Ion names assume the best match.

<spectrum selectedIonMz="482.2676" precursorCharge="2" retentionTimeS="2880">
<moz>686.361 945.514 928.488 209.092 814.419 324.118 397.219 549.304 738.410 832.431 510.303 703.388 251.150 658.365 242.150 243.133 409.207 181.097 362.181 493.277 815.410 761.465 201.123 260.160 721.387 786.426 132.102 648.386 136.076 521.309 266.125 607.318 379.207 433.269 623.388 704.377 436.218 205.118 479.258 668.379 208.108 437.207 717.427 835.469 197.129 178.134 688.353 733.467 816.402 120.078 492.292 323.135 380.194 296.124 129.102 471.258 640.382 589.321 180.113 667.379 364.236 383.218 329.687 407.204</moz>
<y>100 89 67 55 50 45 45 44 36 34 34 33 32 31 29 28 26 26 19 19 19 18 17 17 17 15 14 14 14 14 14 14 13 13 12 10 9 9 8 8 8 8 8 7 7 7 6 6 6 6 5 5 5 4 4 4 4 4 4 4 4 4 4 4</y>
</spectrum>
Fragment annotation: y1 +L 132.10 | y2 +Q 260.16 | y3 +H 397.22 | y4 +L 510.30 | y5 +L 623.39 | y6 +D 738.41 | y7 +P 835.47 | b6 704.38 | b7 +Q 832.43 | y2-H2O 242.15 | y2-NH3 243.13 | y3-H2O 379.21 | y3-NH3 380.19 | y4-H2O 492.29 | y4-NH3 493.28 | y6-NH3 721.39 | b2-H2O 208.11 | b2-NH3 209.09 | b3-H2O 323.14 | b3-NH3 324.12 | b4-H2O 436.22 | b4-NH3 437.21 | b5-H2O 549.30 | b6-H2O 686.36 | b7-H2O 814.42 | b7-NH3 815.41 | int(LH) 251.15 | int(HQ) 266.13 | int(LLH) 364.24 | int(DLLH) 479.26
Peptide call: QPDLLHQL - confident
Modified residues: none
Formula: C43H70N12O13
Calculated mass: 962.5185 Da
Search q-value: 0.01
Residues whose order the peaks leave open: none

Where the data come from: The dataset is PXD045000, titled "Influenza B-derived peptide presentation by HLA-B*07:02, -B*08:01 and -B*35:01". The sample material stems from Homo sapiens. Sample details: strain: C1R.B*07:02; material: B-lymphoblastoid cells; genotype: transfected with HLA-B*07:02; treatment: uninfected; extract: HLA class I peptides immunopurified with W6/32 antibody; fraction: pool 9. Prep note: protease digestion skipped. Recorded on Q Exactive.